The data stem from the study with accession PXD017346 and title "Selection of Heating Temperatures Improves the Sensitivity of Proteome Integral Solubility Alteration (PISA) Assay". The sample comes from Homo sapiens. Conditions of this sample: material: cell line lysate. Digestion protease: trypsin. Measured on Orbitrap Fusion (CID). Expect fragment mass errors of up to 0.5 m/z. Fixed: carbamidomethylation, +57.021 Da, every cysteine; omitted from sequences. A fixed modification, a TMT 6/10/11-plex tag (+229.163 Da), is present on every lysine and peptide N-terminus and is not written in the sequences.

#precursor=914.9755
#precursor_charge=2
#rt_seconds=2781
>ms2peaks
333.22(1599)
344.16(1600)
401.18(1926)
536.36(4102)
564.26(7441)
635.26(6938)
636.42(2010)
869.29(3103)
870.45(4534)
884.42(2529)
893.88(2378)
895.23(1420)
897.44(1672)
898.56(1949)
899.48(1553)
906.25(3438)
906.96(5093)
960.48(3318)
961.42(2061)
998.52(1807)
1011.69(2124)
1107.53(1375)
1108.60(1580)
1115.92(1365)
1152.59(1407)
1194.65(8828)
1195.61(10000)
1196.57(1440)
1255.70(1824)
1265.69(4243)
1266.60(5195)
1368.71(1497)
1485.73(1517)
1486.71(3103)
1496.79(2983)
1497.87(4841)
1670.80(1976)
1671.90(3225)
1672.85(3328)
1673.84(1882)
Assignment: NGYAPVEFFLEGTR
Probability: 99%
Chemical formula: C82[13C]4H126N19[15N]O24; Monoisotopic mass: 1827.9358 Da; Mass error: +0.3 ppm; Share of listed intensity explained: 51%; Backbone bonds with an ion: 8 of 13; From protein: Dihydroxyacetone phosphate acyltransferase (GNPAT, O15228); Protein positions: 233-246; Organism: Homo sapiens; Measured neutral mass: 1827.936 Da; Residues whose order the peaks leave open: P5-V6, F9-E11, G12-R14
Fragment assignments: 333.22 y3; 869.29 y7; 998.52 y8; 1194.65 y10; 1265.69 y11; 1485.73 y13; 344.16 b1; 401.18 b2; 564.26 b3; 635.26 b4; 960.48 b7; 1107.53 b8; 1496.79 b11; 536.36 a3; 906.25 p-H2O(2+); 906.96 p-NH3(2+); 636.42 b4 iso1; 961.42 b7 iso1